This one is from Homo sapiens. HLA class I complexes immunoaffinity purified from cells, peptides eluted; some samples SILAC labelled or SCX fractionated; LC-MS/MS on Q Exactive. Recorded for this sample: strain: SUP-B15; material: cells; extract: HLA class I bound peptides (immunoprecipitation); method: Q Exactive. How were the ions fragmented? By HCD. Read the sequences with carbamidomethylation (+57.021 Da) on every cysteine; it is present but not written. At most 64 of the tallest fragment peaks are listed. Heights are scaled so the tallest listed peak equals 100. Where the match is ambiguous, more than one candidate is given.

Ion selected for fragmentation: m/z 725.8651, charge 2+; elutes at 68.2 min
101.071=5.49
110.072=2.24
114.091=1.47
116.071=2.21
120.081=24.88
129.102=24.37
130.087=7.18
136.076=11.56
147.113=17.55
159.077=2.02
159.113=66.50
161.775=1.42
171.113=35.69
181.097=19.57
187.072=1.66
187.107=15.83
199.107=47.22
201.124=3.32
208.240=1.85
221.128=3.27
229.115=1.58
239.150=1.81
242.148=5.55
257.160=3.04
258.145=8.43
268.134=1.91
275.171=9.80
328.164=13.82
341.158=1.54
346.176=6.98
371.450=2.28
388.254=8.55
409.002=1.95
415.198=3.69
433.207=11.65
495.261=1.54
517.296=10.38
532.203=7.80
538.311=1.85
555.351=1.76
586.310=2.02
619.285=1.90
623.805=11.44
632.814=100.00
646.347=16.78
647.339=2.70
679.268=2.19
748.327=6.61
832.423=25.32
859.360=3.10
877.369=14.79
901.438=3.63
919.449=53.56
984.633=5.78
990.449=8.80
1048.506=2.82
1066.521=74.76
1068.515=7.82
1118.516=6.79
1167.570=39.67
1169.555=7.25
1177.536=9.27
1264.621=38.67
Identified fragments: y1 147.11 | y2 275.17 | y3 388.25 | y4 517.30 | y5 646.35 | y6 832.42 | y7 919.45 | y8 1066.52 | y9 1167.57 | y10 1264.62 | y10++ 632.81 | b2 187.11 | y1-H2O 129.10 | y1-NH3 130.09 | y2-H2O 257.16 | y2-NH3 258.15 | y7-H2O 901.44 | y8-H2O 1048.51 | y10-H2O++ 623.81 | a2 159.11 | internal PT-CO 171.11 | internal PT-H2O 181.10 | internal PT 199.11 | internal IQ 242.15 | internal PTF-H2O 328.16 | internal PTF 346.18 | internal PTFS 433.21 | internal SWEE 532.20 | internal PTFSW 619.29 | internal PTFSWE 748.33 | imm(Q) 101.07 | imm(F) 120.08
Proposed peptides:
1) SVPTFSWEEIQK (99%)
Chemical formula: C67H99N15O21 | Calculated mass: 1449.7140 Da | Explained intensity: 86% | Taxon: Homo sapiens | Order not fixed by the main ion series: S1-V2